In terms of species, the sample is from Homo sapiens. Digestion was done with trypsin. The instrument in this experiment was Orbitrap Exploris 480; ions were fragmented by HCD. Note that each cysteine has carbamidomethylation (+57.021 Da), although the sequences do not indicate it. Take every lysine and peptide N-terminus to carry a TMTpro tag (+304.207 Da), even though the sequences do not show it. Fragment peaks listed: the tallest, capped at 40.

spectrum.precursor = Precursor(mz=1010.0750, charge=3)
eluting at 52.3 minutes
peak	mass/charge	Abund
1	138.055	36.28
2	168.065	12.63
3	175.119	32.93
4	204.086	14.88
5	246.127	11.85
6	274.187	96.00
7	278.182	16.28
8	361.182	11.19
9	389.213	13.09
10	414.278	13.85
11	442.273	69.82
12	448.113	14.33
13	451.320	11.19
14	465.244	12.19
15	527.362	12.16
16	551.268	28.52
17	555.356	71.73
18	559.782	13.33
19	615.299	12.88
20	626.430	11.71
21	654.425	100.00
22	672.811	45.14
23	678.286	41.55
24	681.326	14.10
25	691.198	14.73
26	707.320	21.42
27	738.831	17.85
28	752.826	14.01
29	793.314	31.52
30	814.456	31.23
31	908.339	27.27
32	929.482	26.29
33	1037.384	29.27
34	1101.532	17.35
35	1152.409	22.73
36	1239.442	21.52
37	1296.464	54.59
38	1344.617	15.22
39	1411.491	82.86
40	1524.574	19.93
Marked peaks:
mz,ion
175.12,y1 +R
274.19,y2 +V
389.21,y3 +D
678.29,y5 +CE
793.31,y6 +D
908.34,y7 +D
1037.38,y8 +E
1152.41,y9 +D
1239.44,y10 +S
1296.46,y11 +G
1411.49,y12 +D
1524.57,y13 +L
442.27,b1 +H
555.36,b2 +L
278.18,b2 2+
654.43,b3 +V
814.46,b4 +C
929.48,b5 +N[Deamidated]
465.24,b5 2+
1101.53,b7 +GD
551.27,b7 2+
615.30,b8 2+ +Q
1344.62,b9 +D
672.81,b9 2+
752.83,b10 2+ +C
414.28,a1
527.36,a2
626.43,a3
448.11,internal-CN[Deamidated]GD
First choice: HLVCN[Deamidated]GDQDCLDGSDEDDCEDVR, almost certain, 99%
Formula: C111[13C]7H183N33[15N]2O52S3
Calculated mass: 3027.2089 Da
Mass error: -1.9 ppm
Backbone bonds with an ion: 20 of 22
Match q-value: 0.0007
Order not shown by the fragments: G6-D7, C19-E20